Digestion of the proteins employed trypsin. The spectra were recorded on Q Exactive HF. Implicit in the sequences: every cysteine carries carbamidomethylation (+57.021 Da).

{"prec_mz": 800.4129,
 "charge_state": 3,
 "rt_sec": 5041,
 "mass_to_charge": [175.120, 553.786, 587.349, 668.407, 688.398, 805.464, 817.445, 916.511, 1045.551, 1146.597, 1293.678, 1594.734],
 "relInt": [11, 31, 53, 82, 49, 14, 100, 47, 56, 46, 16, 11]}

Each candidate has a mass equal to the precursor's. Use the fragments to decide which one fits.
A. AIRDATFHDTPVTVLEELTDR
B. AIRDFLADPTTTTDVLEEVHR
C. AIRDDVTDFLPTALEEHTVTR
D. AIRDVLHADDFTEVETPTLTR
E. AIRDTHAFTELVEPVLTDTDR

D = AIRDVLHADDFTEVETPTLTR.

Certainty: 99%
Identified fragments: {"y1": 175.120, "b10²⁺": 553.786, "y5": 587.349, "b6": 668.407, "y6": 688.398, "b7": 805.464, "y7": 817.445, "y8": 916.511, "y9": 1045.551, "y10": 1146.597, "y11": 1293.678, "y14": 1594.734}